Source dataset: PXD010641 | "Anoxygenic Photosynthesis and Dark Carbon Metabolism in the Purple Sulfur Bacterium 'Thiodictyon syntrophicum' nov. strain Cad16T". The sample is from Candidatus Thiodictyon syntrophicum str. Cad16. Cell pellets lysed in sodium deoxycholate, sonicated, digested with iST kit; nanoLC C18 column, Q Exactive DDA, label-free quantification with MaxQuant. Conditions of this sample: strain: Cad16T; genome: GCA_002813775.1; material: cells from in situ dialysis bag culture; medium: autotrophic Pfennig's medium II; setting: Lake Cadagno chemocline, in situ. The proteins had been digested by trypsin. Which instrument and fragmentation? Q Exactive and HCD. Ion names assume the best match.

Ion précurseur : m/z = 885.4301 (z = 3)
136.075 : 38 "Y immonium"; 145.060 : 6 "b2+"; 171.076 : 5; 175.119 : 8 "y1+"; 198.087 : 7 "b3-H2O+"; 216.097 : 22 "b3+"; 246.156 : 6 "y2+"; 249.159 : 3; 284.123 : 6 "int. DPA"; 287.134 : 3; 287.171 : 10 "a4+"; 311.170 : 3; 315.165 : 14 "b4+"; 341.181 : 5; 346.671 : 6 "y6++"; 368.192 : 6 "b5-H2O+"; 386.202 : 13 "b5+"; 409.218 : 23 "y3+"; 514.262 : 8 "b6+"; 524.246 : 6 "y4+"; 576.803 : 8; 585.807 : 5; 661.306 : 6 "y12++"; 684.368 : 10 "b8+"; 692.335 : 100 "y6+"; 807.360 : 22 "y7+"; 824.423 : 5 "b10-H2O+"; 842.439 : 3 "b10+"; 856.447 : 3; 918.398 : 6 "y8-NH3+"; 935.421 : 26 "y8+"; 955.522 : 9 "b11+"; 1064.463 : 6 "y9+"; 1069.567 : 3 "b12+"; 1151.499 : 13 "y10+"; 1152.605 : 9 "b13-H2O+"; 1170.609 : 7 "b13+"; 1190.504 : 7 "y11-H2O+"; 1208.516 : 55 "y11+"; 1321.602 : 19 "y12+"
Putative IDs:
1. SGAVAQGLSAINTYIGSEQDPADYAR (very high, 99%)
Mods: none | Mass error: +2.4 ppm | Matched intensity: 93% | Observed mass: 2653.268 Da